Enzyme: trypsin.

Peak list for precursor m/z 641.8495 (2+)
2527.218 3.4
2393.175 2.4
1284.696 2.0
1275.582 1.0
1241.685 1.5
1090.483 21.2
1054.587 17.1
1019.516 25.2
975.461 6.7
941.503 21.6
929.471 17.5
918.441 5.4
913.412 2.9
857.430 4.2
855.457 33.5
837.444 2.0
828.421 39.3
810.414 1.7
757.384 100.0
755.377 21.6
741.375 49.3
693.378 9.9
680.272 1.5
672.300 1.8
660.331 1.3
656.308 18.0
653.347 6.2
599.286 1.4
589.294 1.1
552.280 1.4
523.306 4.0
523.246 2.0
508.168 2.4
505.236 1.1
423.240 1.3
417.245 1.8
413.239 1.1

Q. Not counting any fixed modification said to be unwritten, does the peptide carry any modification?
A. Negative.

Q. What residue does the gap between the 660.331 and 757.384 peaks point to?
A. The peaks are 97.053 apart, matching proline (P) with residue mass 97.053.

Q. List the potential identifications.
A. VELLAPAGDLER (0.90)

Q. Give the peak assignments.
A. 757.384: y7; 828.421: y8; 941.503: y9; 1054.587: y10; 417.245: y3; 810.414: y8-H2O; 660.331: y6; 589.294: y5

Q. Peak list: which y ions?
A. y3, y5, y6, y7, y8, y9 and y10.

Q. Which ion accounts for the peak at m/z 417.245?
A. The m/z 417.245 peak is y3, meaning the last 3 residues (LER), charge 1+.

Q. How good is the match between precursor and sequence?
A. We calculate m/z 641.8537, so the error is -6.6 ppm.

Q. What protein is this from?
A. Peptidase, U32 family (CD630_12280, Q18B88), residues 6 to 17.